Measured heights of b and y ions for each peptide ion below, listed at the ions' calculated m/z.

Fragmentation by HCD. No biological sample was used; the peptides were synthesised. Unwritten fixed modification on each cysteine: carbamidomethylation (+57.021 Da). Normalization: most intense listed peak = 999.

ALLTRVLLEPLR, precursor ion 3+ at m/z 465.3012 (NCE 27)
175.119	21 (y1)
185.128	91 (b2)
193.132	13 (y3++)
257.653	1 (y4++)
278.184	6 (b5++)
288.203	3 (y2)
298.213	5 (b3)
314.195	2 (y5++)
327.719	6 (b6++)
384.261	3 (b7++)
385.256	98 (y3)
399.260	2 (b4)
440.803	1 (b8++)
498.322	12 (y8++)
514.298	39 (y4)
548.846	202 (y9++)
555.361	11 (b5)
605.388	999 (y10++)
610.392	2 (b11++)
627.382	56 (y5)
654.430	30 (b6)
661.930	56 (y11++)
740.466	9 (y6)
767.514	21 (b7)
839.535	5 (y7)
880.598	8 (b8)
1009.640	3 (b9)

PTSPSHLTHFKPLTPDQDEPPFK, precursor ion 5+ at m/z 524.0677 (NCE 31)
147.113	150 (y1)
147.594	21 (y2++)
199.108	148 (b2)
244.647	146 (y4++)
286.140	57 (b3)
294.181	105 (y2)
304.145	36 (b6++)
360.687	33 (b7++)
391.234	300 (y3)
411.884	32 (b11+++)
430.711	25 (y7++)
444.235	22 (b12+++)
479.741	68 (b9++)
481.930	30 (b13+++)
488.287	999 (y4)
515.612	346 (b14+++)
536.751	29 (y9++)
553.275	63 (b10++)
586.305	230 (b16+++)
617.322	196 (b11++)
617.329	196 (y5)
628.992	26 (b17+++)
667.334	112 (b18+++)
720.367	68 (b7)
722.391	71 (b13++)
732.356	255 (y6)
772.915	116 (b14++)
821.415	60 (b8)
860.415	58 (y7)

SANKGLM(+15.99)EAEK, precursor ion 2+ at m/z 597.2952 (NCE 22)
147.113	288 (y1)
159.076	117 (b2)
273.119	111 (b3)
276.155	178 (y2)
347.193	226 (y3)
401.214	230 (b4)
458.236	105 (b5)
518.261	999 (y9++)
553.779	144 (y10++)
623.271	162 (y5)
736.355	120 (y6)
793.376	845 (y7)
921.471	216 (y8)
1047.478	355 (b10)

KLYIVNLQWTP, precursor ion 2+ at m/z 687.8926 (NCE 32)
116.071	999 (y1)
217.118	430 (y2)
242.186	46 (b2)
309.205	12 (b5++)
366.226	24 (b6++)
405.250	57 (b3)
422.768	47 (b7++)
486.797	8 (b8++)
518.334	123 (b4)
579.837	51 (b9++)
617.402	155 (b5)
630.361	36 (b10++)
731.445	149 (b6)
844.529	149 (b7)
972.588	360 (b8)
1158.667	96 (b9)
1259.715	73 (b10)

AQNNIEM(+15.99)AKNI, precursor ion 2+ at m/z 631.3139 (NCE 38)
132.102	120 (y1)
200.103	999 (b2)
246.145	260 (y2)
314.146	163 (b3)
374.240	412 (y3)
428.189	141 (b4)
445.277	252 (y4)
541.273	114 (b5)
592.312	174 (y5)
721.355	209 (y6)
834.439	89 (y7)
948.482	46 (y8)
1062.525	93 (y9)

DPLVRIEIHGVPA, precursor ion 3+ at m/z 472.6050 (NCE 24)
187.108	999 (y2)
213.087	46 (b2)
291.174	8 (b5++)
326.171	35 (b3)
343.198	4 (y4)
425.239	4 (b4)
496.288	20 (y9++)
537.309	91 (b9++)
545.822	96 (y10++)
565.819	758 (b10++)
593.341	11 (y6)
602.364	225 (y11++)
615.354	869 (b11++)
650.890	18 (y12++)
823.467	14 (b7)
936.551	20 (b8)

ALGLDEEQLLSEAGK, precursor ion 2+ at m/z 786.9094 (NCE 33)
147.113	475 (y1)
185.128	600 (b2)
204.134	409 (y2)
242.150	999 (b3)
275.171	212 (y3)
404.214	149 (y4)
470.261	135 (b5)
491.246	658 (y5)
604.330	498 (y6)
717.414	328 (y7)
845.473	170 (y8)
974.515	263 (y9)
1103.558	193 (y10)
1218.585	588 (y11)
1388.690	271 (y13)

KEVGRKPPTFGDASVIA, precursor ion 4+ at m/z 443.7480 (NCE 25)
203.139	135 (y2)
258.145	5 (b2)
357.213	6 (b3)
414.235	2 (b4)
438.238	23 (b12+++)
461.917	47 (b13+++)
490.928	170 (b14+++)
523.951	24 (b15+++)
570.336	5 (b5)
570.830	8 (b10++)
599.341	9 (b11++)
656.854	45 (b12++)
692.373	137 (b13++)
698.431	8 (b6)
735.889	999 (b14++)
785.423	286 (b15++)
1312.701	2 (b12)

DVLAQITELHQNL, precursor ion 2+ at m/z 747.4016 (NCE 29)
132.102	29 (y1)
215.103	925 (b2)
246.145	27 (y2)
328.187	999 (b3)
374.203	69 (y3)
399.224	482 (b4)
427.722	13 (y7++)
511.262	413 (y4)
527.282	232 (b5)
548.293	36 (y9++)
583.812	40 (y10++)
624.346	217 (y5)
640.354	169 (y11++)
640.366	169 (b6)
681.854	68 (b12++)
689.888	79 (y12++)
741.414	34 (b7)
753.389	198 (y6)
854.437	732 (y7)
870.457	21 (b8)
967.521	481 (y8)
983.541	13 (b9)
1095.579	278 (y9)
1120.600	23 (b10)
1166.616	367 (y10)
1248.658	15 (b11)
1279.700	64 (y11)

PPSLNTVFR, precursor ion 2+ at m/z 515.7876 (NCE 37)
175.119	138 (y1)
195.113	47 (b2)
282.145	35 (b3)
322.187	49 (y2)
395.229	14 (b4)
421.256	51 (y3)
467.261	289 (y8++)
509.272	10 (b5)
522.303	121 (y4)
610.320	24 (b6)
636.346	310 (y5)
709.388	15 (b7)
749.430	320 (y6)
836.462	792 (y7)
856.456	4 (b8)
933.515	999 (y8)

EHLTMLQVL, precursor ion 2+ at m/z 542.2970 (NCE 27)
132.102	264 (y1)
231.170	332 (y2)
267.109	20 (b2)
359.229	18 (y3)
363.186	120 (b6++)
380.193	54 (b3)
427.215	258 (b7++)
476.750	59 (b8++)
481.241	33 (b4)
612.281	220 (b5)
725.365	372 (b6)
853.424	999 (b7)
952.492	227 (b8)

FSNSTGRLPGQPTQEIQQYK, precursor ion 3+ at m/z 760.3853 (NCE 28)
147.113	92 (y1)
235.108	321 (b2)
310.176	149 (y2)
349.151	85 (b3)
432.222	51 (b8++)
436.183	73 (b4)
438.235	79 (y3)
509.259	61 (b10++)
566.293	152 (y4)
567.793	999 (y9++)
573.289	317 (b11++)
672.339	45 (b13++)
679.377	160 (y5)
708.859	194 (y12++)
750.353	117 (b7)
800.889	49 (b15++)
808.420	217 (y6)
863.437	294 (b8)
871.963	347 (y15++)
922.487	368 (y16++)
936.479	226 (y7)
966.003	365 (y17++)
1017.511	118 (b10)
1023.024	555 (y18++)
1037.526	166 (y8)
1066.540	309 (y19++)
1134.579	710 (y9)
1145.570	595 (b11)
1416.712	33 (y12)

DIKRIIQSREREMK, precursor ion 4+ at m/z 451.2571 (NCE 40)
147.113	790 (y1)
229.118	128 (b2)
257.161	39 (b4++)
278.153	63 (y2)
357.213	48 (b3)
465.944	40 (b11+++)
482.605	967 (y11+++)
513.314	45 (b4)
525.303	999 (y12+++)
532.269	101 (y8++)
562.998	155 (y13+++)
588.811	71 (y9++)
645.353	99 (y10++)